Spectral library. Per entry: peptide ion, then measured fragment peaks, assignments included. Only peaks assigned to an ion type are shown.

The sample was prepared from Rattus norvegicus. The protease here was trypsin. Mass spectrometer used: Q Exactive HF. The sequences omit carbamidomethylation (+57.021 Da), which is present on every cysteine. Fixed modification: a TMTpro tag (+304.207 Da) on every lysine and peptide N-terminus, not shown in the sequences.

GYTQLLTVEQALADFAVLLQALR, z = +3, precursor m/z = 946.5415
120.081; 11 "imm. F"
136.076; 7 "imm. Y"
173.128; 6 "int(TV-CO)"
175.119; 16 "y1"
200.103; 4 "int(QA)"
201.123; 8 "int(TV)"
229.118; 8 "int(VE)"
240.098; 8 "int(EQ-H2O)"
258.108; 6 "int(EQ)"
288.203; 5 "y2"
311.135; 5 "int(EQA-H2O)"
313.187; 6 "int(QAL)"
329.146; 5 "int(EQA)"
330.166; 7 "int(TVE)"
357.177; 6 "int(VEQ)"
359.240; 11 "y3"
487.299; 19 "y4"
525.300; 11 "b2"
600.383; 27 "y5"
608.337; 10 "b3-H2O"
626.346; 15 "b3"
713.471; 30 "y6"
726.412; 4 "a4"
736.395; 19 "b4-H2O"
754.405; 84 "b4"
812.535; 27 "y7"
839.497; 6 "a5"
867.489; 100 "b5"
883.572; 30 "y8"
980.574; 79 "b6"
1030.640; 43 "y9"
1063.611; 96 "b7-H2O"
1081.622; 74 "b7"
1145.668; 66 "y10"
1162.680; 76 "b8-H2O"
1180.689; 15 "b8"
1216.705; 91 "y11"
1291.725; 5 "b9-H2O"
1309.734; 28 "b9"
1329.790; 56 "y12"
1400.827; 32 "y13"
1490.817; 6 "b11-H2O"
1508.826; 96 "b11"
1511.859; 6 "y14-NH3"
1528.885; 18 "y14"
1657.928; 15 "y15"
Confidence: very strong

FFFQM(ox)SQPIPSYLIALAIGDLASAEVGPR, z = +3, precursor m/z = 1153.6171
120.081; 13 "imm. F"
136.076; 18 "imm. Y"
175.119; 18 "y1"
305.214; 11 "tag ion"
329.193; 12 "y3"
330.145; 12 "int(PSY-H2O)"
348.156; 15 "int(PSY)"
428.261; 11 "y4"
461.239; 21 "int(IPSY)"
599.352; 13 "b2"
628.344; 11 "y6"
645.359; 12 "int(PSYLIA)"
715.375; 21 "y7"
746.418; 15 "b3"
786.410; 16 "y8"
874.482; 17 "b4"
899.491; 34 "y9"
1014.521; 30 "y10"
1071.543; 83 "y11"
1184.629; 50 "y12"
1236.605; 78 "b7"
1255.664; 31 "y13"
1368.752; 16 "y14"
1446.740; 100 "b9"
2013.095; 10 "y20"
Confidence: very strong

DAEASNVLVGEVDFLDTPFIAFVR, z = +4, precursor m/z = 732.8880
120.081; 25 "imm. F"
141.066; 3 "int(AS-H2O)"
157.097; 3 "int(VG)"
159.076; 4 "int(AS)"
175.119; 8 "y1"
185.165; 7 "int(VL-CO)"
187.071; 11 "int(GE)"
202.082; 8 "int(SN)"
213.160; 5 "int(VL)"
215.103; 3 "int(VD)"
217.133; 7 "int(PF-CO)"
233.165; 4 "int(FL-CO)"
235.108; 5 "int(DF-CO)"
245.128; 7 "int(PF)"
261.159; 3 "int(FL)"
263.103; 6 "int(DF)"
274.187; 3 "y2"
286.140; 13 "int(VGE)"
358.212; 3 "int(PFI)"
362.171; 4 "int(VDF)"
376.186; 5 "int(DFL)"
399.224; 4 "int(LVGE)"
401.167; 7 "int(GEVD)"
420.241; 4 "b1"
421.256; 8 "y3"
429.251; 4 "int(PFIA)"
491.278; 10 "b2"
492.293; 19 "y4"
605.377; 19 "y5"
620.321; 49 "b3"
691.358; 53 "b4"
750.395; 3 "a5"
752.445; 19 "y6"
760.380; 42 "b5-H2O"
778.390; 31 "b5"
849.498; 100 "y7"
864.438; 5 "a6"
874.421; 29 "b6-H2O"
892.432; 91 "b6"
932.531; 3 "y8-H2O"
950.546; 39 "y8"
963.506; 5 "a7"
973.488; 5 "b7-H2O"
991.501; 74 "b7"
1047.561; 17 "y9-H2O"
1065.573; 58 "y9"
1087.559; 5 "b8-NH3"
1104.586; 23 "b8"
1160.646; 9 "y10-H2O"
1178.656; 26 "y10"
1203.655; 8 "b9"
1260.677; 3 "b10"
1307.714; 4 "y11-H2O"
1325.726; 12 "y11"
1422.742; 6 "y12-H2O"
1440.753; 19 "y12"
1539.821; 5 "y13"
1725.886; 3 "y15"
Confidence: very strong

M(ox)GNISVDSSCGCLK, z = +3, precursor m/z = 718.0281
159.113; 7 "int(SV-CO)"
187.108; 7 "int(SV)"
203.066; 5 "int(DS)"
215.103; 4 "int(VD)"
218.059; 8 "int(CG)"
248.070; 5 "int(SC)"
302.135; 11 "int(SVD)"
305.214; 11 "tag ion"
378.090; 8 "int(CGC)"
451.320; 100 "y1"
509.270; 5 "b2"
559.316; 12 "b3-CH4SO"
564.404; 61 "y2"
595.319; 5 "a3"
623.314; 64 "b3"
672.400; 11 "b4-CH4SO"
708.403; 21 "a4"
724.435; 26 "y3"
736.398; 64 "b4"
759.432; 12 "b5-CH4SO"
781.456; 65 "y4"
805.419; 49 "b5-H2O"
823.430; 56 "b5"
858.501; 6 "b6-CH4SO"
894.508; 4 "a6"
922.498; 23 "b6"
941.486; 26 "y5"
973.528; 17 "b7-CH4SO"
1020.500; 4 "b7-NH3"
1028.518; 11 "y6"
1037.526; 23 "b7"
1060.560; 6 "b8-CH4SO"
1106.545; 4 "b8-H2O"
1115.551; 7 "y7"
1124.559; 11 "b8"
1147.594; 3 "b9-CH4SO"
1193.578; 10 "b9-H2O"
1211.587; 7 "b9"
1230.577; 9 "y8"
Confidence: very strong